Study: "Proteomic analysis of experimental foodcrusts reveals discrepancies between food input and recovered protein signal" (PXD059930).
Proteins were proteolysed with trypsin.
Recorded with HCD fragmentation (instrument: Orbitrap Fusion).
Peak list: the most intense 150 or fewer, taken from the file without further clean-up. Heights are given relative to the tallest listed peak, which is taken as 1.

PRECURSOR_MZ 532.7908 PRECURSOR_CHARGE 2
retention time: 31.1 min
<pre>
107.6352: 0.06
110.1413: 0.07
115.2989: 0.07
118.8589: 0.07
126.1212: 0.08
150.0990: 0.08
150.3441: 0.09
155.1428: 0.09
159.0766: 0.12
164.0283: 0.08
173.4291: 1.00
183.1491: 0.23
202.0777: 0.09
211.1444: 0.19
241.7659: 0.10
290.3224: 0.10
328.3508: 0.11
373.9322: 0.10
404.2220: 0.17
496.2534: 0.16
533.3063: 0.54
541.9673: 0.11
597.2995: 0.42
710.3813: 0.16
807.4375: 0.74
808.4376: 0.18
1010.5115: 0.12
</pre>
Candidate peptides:
* TGVPLTTGYR - confident
Molecular formula: C47H77N13O15
Calculated monoisotopic mass: 1063.5662 Da
Mass error: +0.8 ppm
Share of listed intensity explained: 36%
Cleavages seen: 5 of 9
From protein: Titin (LOC106582275, A0A1S3NZ45)
Protein's organism: Salmo salar
Measured neutral mass: 1063.567 Da
Annotated peaks: 159.0766 b2 | 404.2220 y7^2+ | 496.2534 y4 | 597.2995 y5 | 710.3813 y6 | 807.4375 y7 | 808.4376 y7 isotope